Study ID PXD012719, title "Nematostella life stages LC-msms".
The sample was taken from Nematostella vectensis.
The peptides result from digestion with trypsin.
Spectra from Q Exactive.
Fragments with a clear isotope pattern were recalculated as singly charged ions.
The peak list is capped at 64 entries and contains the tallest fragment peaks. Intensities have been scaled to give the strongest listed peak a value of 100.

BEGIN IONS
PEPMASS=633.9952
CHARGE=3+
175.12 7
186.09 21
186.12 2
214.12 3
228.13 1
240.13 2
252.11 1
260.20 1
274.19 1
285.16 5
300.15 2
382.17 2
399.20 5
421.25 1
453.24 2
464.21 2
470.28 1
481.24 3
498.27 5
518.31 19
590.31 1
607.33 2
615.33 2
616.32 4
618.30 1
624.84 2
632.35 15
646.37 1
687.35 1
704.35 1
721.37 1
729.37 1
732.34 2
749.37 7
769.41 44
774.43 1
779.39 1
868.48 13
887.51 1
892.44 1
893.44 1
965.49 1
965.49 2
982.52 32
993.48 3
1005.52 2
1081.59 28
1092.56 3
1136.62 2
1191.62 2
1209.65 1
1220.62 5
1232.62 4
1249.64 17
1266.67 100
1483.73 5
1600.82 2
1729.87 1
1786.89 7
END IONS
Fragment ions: 175.12 [y1], 300.15 [b3], 646.37 [y5], 687.35 [y11++], 774.43 [y6], 887.51 [y7], 1483.73 [y12-H2O], 1600.82 [y13], 1729.87 [y14], 1786.89 [y15]
Top hit: IGEVQYGHEIQMLVQR (prob. 90%)
Modified residues: none
Formula: C83H134N24O25S
Calculated mass: 1898.9673 Da
Share of listed intensity explained: 7%
Protein: K Homology domain-containing protein (NEMVEDRAFT_v1g170326, A7SGC0)
Residues: 118-133
Protein's organism: Nematostella vectensis
Residues whose order the peaks leave open: V4-Q5, Y6-E9, M12-Q15